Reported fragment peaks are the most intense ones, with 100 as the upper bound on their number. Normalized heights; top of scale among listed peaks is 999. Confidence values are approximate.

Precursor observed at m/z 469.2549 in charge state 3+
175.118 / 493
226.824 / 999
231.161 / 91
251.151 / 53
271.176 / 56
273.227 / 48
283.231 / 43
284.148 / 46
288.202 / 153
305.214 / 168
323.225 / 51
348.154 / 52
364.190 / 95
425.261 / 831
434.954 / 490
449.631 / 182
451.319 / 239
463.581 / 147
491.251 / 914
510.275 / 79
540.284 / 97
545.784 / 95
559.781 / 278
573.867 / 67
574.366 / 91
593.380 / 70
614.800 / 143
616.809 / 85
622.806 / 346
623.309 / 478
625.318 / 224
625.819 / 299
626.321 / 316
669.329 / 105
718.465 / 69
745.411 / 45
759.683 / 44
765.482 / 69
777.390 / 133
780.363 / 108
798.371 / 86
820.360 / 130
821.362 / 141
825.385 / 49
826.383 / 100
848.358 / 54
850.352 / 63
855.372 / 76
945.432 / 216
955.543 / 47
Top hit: (tmtpro)-RFEEDHLR, 99%
Modified residues: a TMTpro tag on the N-terminus; Chemical formula: C55[13C]7H97N17[15N]2O18; Bond coverage: 7 of 7; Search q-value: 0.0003; Neutral mass: 1404.743 Da; Order not fixed by the main ion series: none
Interpreted peaks:
y1: 175.118
b1++: 231.161
y2-NH3: 271.176
y2: 288.202
tag ion: 305.214
y3: 425.261
parent-NH3+++: 463.581
b5++: 491.251
y4: 540.284
b6++: 559.781
y5: 669.329
y6-H2O: 780.363
y6: 798.371
y7: 945.432

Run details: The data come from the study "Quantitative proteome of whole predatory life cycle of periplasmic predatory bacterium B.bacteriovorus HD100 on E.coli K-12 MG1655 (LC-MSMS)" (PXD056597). This one is from Bdellovibrio bacteriovorus HD100. The proteins were cleaved with trypsin. Instrument = Orbitrap Fusion Lumos.